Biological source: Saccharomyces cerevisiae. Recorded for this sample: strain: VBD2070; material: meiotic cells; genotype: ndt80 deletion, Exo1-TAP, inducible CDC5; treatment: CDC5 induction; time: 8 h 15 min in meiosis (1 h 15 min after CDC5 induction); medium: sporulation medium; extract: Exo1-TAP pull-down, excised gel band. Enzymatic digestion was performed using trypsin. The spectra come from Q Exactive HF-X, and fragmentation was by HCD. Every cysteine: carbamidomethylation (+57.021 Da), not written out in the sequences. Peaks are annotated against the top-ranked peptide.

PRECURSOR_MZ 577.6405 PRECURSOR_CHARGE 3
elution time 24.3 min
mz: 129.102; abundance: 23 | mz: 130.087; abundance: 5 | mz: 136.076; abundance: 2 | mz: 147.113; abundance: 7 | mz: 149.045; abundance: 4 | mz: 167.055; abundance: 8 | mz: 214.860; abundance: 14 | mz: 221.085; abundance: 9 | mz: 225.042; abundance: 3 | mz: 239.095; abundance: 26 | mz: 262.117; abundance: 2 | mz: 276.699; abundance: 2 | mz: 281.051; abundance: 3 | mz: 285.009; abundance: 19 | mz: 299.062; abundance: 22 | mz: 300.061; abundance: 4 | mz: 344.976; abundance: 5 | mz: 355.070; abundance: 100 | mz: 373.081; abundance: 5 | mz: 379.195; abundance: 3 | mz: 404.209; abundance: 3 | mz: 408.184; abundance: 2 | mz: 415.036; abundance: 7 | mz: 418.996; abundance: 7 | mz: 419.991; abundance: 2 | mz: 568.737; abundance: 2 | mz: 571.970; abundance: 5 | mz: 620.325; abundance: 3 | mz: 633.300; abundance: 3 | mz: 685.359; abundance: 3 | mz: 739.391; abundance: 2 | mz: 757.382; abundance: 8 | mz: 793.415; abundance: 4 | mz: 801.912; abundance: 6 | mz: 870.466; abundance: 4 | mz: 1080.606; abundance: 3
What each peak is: 147.113: y1 +K | 620.325: y5 | 757.382: y6 +H | 379.195: y6^2+ | 870.466: y7 +L | 1080.606: y9 +PI | 801.912: y14^2+ | 129.102: y1-H2O | 130.087: y1-NH3 | 633.300: b6-H2O | 571.970: parent-NH3^3+
Candidate sequences: {"KSFNSSPILHEESKK": 0.90}
Modified residues: none; Elemental formula: C76H123N21O25; Calculated monoisotopic mass: 1729.8999 Da; Intensity explained: 21%; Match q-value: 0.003; Protein: Exodeoxyribonuclease 1 (EXO1, P39875); Location: 659-673; Observed mass: 1729.900 Da; Residues whose order the peaks leave open: S2-S6, P7-I8, E11-K14